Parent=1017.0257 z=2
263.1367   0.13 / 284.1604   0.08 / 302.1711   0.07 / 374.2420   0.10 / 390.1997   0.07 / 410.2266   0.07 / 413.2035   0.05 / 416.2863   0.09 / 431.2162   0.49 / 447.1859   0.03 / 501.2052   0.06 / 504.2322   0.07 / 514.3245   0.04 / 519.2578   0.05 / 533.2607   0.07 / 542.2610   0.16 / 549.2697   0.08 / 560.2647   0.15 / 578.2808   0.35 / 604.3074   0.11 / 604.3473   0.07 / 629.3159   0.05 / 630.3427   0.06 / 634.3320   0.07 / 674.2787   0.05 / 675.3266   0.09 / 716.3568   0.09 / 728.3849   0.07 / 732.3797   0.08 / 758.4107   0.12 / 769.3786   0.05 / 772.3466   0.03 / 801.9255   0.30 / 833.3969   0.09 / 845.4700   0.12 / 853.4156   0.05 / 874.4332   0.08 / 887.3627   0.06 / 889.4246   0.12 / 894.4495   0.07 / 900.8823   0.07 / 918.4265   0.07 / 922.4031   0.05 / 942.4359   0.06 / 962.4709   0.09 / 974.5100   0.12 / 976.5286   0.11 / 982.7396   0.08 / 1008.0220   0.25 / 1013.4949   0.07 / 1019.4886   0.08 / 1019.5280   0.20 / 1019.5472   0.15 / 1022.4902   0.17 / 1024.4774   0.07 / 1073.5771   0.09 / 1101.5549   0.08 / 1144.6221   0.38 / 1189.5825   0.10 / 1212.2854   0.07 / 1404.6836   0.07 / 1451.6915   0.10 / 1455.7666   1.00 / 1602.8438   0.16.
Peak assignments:
374.2420: y3
732.3797: y6
845.4700: y7
974.5100: y8
1073.5771: y9
1144.6221: y10
1455.7666: y13
728.3849: y13^2
1602.8438: y14
801.9255: y14^2
302.1711: b3
431.2162: b4
578.2808: b5
675.3266: b6
889.4246: b8
284.1604: b3-H2O
413.2035: b4-H2O
560.2647: b5-H2O
772.3466: b7-H2O
1008.0220: p-H2O^2
390.1997: internal-LEF
Likeliest peptide: STLEFPDVAVEIETQLNK, very strong
Monoisotopic mass: 2032.0365 Da | Mass error: +0.2 ppm | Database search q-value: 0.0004

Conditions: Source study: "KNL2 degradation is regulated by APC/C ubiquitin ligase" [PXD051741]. This one is from Arabidopsis thaliana. Sample conditions: extract: IgG bead affinity purification, in-gel tryptic digest. For digestion, trypsin was used. Instrument of acquisition: maXis.